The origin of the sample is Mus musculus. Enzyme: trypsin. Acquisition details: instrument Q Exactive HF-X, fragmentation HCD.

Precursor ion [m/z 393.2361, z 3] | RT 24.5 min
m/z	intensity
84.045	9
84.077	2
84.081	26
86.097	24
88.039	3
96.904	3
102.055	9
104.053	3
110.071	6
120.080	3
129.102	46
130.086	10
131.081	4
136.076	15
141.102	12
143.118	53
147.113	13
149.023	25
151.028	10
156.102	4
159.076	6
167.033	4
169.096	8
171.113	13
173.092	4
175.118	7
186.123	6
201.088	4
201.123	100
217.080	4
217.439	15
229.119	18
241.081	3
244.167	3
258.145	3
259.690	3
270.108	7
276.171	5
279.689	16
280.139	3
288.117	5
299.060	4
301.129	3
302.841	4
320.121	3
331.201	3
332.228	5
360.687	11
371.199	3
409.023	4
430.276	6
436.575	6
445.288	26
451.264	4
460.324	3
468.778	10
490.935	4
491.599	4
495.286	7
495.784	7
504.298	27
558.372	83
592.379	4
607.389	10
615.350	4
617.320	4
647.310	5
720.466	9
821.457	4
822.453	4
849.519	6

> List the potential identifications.
AVASEIFKGKK
Probability: 99%

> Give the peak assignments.
147.113: y1, 332.228: y3, 460.324: y4, 607.389: y5, 849.519: y7, 468.778: y8 2+, 504.298: y9 2+, 171.113: b2, 129.102: y1-H2O, 130.086: y1-NH3, 495.784: y9-NH3 2+, 143.118: a2, 258.145: int VAS, 270.108: int ASE-H2O, 288.117: int ASE, 84.045: E-H2O immonium, 84.081: K-NH3 immonium, 86.097: L/I immonium, 102.055: E immonium, 120.080: F immonium